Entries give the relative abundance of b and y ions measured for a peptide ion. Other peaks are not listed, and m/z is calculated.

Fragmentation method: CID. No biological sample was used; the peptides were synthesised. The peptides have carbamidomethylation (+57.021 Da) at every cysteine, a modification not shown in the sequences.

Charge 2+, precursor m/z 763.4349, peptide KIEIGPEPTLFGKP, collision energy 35
242.19	3	b2
244.17	5	y2
301.19	4	y3
371.23	10	b3
380.22	2	y7 2+
384.22	7	b7 2+
444.74	1	y8 2+
448.26	10	y4
483.27	2	b9 2+
484.31	28	b4
493.27	2	y9 2+
521.78	7	y10 2+
539.81	2	b10 2+
541.33	17	b5
561.34	4	y5
578.32	4	y11 2+
613.34	6	b11 2+
638.39	5	b6
641.86	6	b12 2+
642.85	6	y12 2+
662.39	5	y6
699.39	13	y13 2+
705.90	55	b13 2+
767.43	12	b7
864.48	4	b8
888.48	2	y8
965.53	16	b9
985.54	35	y9
1042.56	58	y10
1078.61	65	b10
1155.64	25	y11
1225.68	100	b11
1282.70	59	b12
1284.68	23	y12
1397.77	10	y13
1410.80	13	b13

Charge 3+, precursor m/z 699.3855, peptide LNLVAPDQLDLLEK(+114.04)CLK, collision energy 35
210.62	3	y3 2+
228.13	17	b2
341.22	20	b3
396.21	3	y5 2+
420.23	1	y3
440.29	10	b4
511.32	6	b5
662.37	5	y4
687.38	7	y10 2+
744.89	1	y11 2+
791.41	3	y5
793.42	95	y12 2+
828.93	100	y13 2+
878.47	46	y14 2+
904.49	1	y6
935.01	39	y15 2+
975.52	1	b16 2+
992.03	3	y16 2+
1017.58	1	y7

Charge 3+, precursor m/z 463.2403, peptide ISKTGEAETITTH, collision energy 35
156.08	7	y1
201.12	8	b2
236.13	3	y4 2+
257.12	6	y2
286.66	14	y5 2+
308.67	3	b6 2+
329.22	4	b3
344.19	6	b7 2+
351.18	3	y6 2+
358.17	43	y3
386.70	3	y7 2+
408.71	36	b8 2+
430.27	4	b4
451.22	48	y8 2+
471.26	21	y4
487.29	2	b5
515.77	8	b10 2+
530.25	4	y10 2+
566.30	2	b11 2+
572.30	43	y5
594.30	42	y11 2+
616.33	12	b6
637.81	100	y12 2+
687.37	8	b7
701.35	6	y6
772.38	2	y7
816.41	12	b8
917.46	4	b9

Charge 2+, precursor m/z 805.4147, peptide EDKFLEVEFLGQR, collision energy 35
303.18	3	y2
360.20	28	y3
373.17	8	b3
473.28	20	y4
489.26	2	y8 2+
520.24	23	b4
569.28	2	b9 2+
620.35	50	y5
633.32	22	b5
683.38	82	y11 2+
740.89	40	y12 2+
749.39	74	y6
762.37	17	b6
848.46	82	y7
861.44	18	b7
977.51	100	y8
990.48	13	b8
1090.59	93	y9
1137.55	8	b9
1237.66	59	y10
1250.63	17	b10
1307.65	2	b11
1435.71	5	b12

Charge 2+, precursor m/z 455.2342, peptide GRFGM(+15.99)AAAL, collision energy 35
132.10	3	y1
203.14	14	y2
214.13	2	b2
274.18	1	y3
345.21	2	y4
354.17	8	b7 2+
389.69	100	b8 2+
565.26	3	b5
636.29	3	b6
696.34	2	y7
707.33	28	b7
778.37	27	b8

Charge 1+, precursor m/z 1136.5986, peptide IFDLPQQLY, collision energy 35
376.19	2	b3
423.22	3	y3
489.27	2	b4
586.32	1	b5
648.34	100	y5
714.38	4	b6
761.42	11	y6
842.44	29	b7
876.45	2	y7
955.52	94	b8

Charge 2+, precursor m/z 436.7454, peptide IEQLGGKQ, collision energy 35
147.08	6	y1
243.13	81	b2
275.17	6	y2
315.68	23	y6 2+
332.19	13	y3
363.71	16	b7 2+
371.19	87	b3
380.20	48	y7 2+
389.21	87	y4
484.28	45	b4
502.30	52	y5
541.30	10	b5
598.32	16	b6
630.36	100	y6
726.41	32	b7
759.40	13	y7

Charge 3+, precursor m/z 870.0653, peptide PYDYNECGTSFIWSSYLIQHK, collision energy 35
261.12	4	b2
284.17	4	y2
319.70	2	y5 2+
376.15	21	b3
401.23	3	y6 2+
412.23	5	y3
444.75	5	y7 2+
488.27	3	y8 2+
525.31	19	y4
539.21	10	b4
581.31	29	y9 2+
637.85	7	y10 2+
638.40	24	y5
653.26	7	b5
711.38	14	y11 2+
754.90	9	y12 2+
782.30	19	b6
801.46	18	y6
805.42	8	y13 2+
833.93	30	y14 2+
888.49	19	y7
913.95	24	y15 2+
942.33	8	b7
975.53	35	y8
978.47	21	y16 2+
999.35	5	b8
1035.49	44	y17 2+
1100.40	7	b9
1117.02	30	y18 2+
1161.61	59	y9
1174.54	100	y19 2+
1187.43	3	b10
1231.54	13	b20 2+
1256.07	37	y20 2+
1274.69	13	y10
1334.50	12	b11
1421.76	3	y11
1447.58	20	b12
1633.66	2	b13

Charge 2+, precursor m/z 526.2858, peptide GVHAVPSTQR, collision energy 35
294.16	13	b3
365.19	26	b4
404.23	1	y3
439.23	4	b9 2+
448.24	76	y8 2+
464.26	62	b5
491.26	4	y4
497.78	1	y9 2+
561.31	2	b6
588.31	100	y5
687.38	27	y6
758.42	32	y7
895.47	1	y8